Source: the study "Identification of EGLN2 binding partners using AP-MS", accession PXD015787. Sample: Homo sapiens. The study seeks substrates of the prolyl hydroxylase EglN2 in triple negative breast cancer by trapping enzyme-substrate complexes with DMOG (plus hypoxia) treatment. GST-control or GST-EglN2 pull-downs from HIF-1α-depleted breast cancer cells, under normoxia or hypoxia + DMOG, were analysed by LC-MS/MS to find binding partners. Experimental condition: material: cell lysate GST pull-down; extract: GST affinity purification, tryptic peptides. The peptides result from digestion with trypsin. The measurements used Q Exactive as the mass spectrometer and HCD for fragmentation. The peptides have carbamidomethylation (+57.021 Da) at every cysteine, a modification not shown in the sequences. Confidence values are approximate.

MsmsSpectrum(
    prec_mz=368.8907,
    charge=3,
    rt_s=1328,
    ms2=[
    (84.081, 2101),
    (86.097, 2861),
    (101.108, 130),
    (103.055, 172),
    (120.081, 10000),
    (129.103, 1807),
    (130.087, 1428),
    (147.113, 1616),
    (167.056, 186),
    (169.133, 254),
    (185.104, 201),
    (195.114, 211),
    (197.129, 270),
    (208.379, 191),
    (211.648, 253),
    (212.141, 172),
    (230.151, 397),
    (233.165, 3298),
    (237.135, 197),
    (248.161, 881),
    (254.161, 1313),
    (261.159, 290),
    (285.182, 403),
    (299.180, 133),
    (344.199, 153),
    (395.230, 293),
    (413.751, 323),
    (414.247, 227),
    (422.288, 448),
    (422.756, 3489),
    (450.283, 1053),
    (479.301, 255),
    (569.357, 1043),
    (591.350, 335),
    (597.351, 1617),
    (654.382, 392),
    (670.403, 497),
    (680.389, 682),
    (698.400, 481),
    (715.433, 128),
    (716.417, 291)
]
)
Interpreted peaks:
  147.113 y1
  248.161 y2
  395.230 y3
  591.350 y5
  422.756 y7(2+)
  479.301 y8(2+)
  261.159 b2
  129.103 y1-18
  130.087 y1-17
  230.151 y2-18
  413.751 y7-18(2+)
  414.247 y7-17(2+)
  233.165 a2
  169.133 internal PV-28
  197.129 internal PV
  254.161 internal PR
  344.199 internal PVF
  450.283 internal PRPV
  597.351 internal PRPVF
  698.400 internal PRPVFT
  84.081 immonium K-17
  86.097 immonium L/I
  101.108 immonium K
  120.081 immonium F
Peptide: FLPRPVFTK, 99%
Chemical formula: C55H85N13O11 | Precursor mass error: +1.0 ppm | Explained intensity: 86% | Bonds covered: 6 of 8 | Protein match: Glutathione S-transferase Mu 2 (GSTM2, P28161) | Residues: 203-211 | Measured neutral mass: 1103.650 Da | Order taken from the database: P3-R4, P5-V6